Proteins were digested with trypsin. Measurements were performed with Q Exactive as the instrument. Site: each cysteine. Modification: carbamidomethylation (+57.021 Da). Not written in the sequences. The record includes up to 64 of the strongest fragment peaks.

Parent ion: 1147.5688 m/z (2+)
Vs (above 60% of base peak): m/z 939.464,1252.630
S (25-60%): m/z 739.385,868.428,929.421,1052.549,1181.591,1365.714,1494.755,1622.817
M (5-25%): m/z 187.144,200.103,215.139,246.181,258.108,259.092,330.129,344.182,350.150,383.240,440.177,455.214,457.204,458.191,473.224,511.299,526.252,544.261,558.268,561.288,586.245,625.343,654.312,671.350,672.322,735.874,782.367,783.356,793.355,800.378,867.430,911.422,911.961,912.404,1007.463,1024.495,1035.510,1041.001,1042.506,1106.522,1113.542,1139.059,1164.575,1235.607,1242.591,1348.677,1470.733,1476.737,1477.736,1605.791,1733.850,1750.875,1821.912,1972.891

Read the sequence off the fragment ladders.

The precursor has m/z 1147.5688 and charge 2+, which gives a neutral mass of 2293.123 Da.

y series (read from the C-terminus; start 19.018, water plus a proton):
y2 246.181: +227.163 = maybe K + V; order not shown
y3 383.240: +137.059 = H
y4 511.299: +128.059 = Q
y5 625.343: +114.044 = N
y6 739.385: +114.042 = N
y7 868.428: +129.043 = E
y8 939.464: +71.036 = A
y9 1052.549: +113.085 = L/I
y10 1181.591: +129.042 = E
y11 1252.630: +71.039 = A
y12 1365.714: +113.084 = L/I
y13 1494.755: +129.041 = E
y14 1622.817: +128.062 = Q
y15 1750.875: +128.058 = Q
y16 1821.912: +71.037 = A
Taking the last y ion from MH+ leaves 472.22 = an unread stretch

b ladder, read from the N-terminal end, beginning with a proton (1.007):
b2 215.139: +214.132 = maybe L/I + T; order not shown
b3 344.182: +129.043 = E
b4 473.224: +129.042 = E
b5 544.261: +71.037 = A
b6 672.322: +128.061 = Q
b7 800.378: +128.056 = Q
b8 929.421: +129.043 = E
b9 1042.506: +113.085 = L/I
b10 1113.542: +71.036 = A
b11 1242.591: +129.049 = E

That gives (214.132 Da)EEAQQELAELAENNQH(227.163 Da); these steps do not settle the rest. Read L as L or I.

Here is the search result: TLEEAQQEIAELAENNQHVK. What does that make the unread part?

214.132 Da is TL, whose residues add up to 214.132.
227.163 Da is VK, whose residues add up to 227.163.
Peptide mass: 2293.119 Da (calculated).

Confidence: 0.99
What each peak is:
ion	m/z
a2	187.14
int. AQ	200.10
b2	215.14
y2	246.18
int. QE	258.11
int. EE	259.09
int. EEA	330.13
b3	344.18
y3	383.24
b4-H2O	455.21
int. EAQQ	457.20
int. EEAQ	458.19
b4	473.22
y4	511.30
b5-H2O	526.25
b5	544.26
y5	625.34
b6-H2O	654.31
b6	672.32
y6	739.39
b7-H2O	782.37
b7-NH3	783.36
b7	800.38
y15-NH3++	867.43
y7	868.43
b8-NH3	912.40
b8	929.42
y8	939.46
b9-H2O	1024.50
b9	1042.51
y9	1052.55
b10	1113.54
precursor-NH3++	1139.06
y10-NH3	1164.58
y10	1181.59
y11-NH3	1235.61
b11	1242.59
y11	1252.63
y12-NH3	1348.68
y12	1365.71
y13-H2O	1476.74
y13-NH3	1477.74
y13	1494.76
y14-NH3	1605.79
y14	1622.82
y15-NH3	1733.85
y15	1750.88
y16	1821.91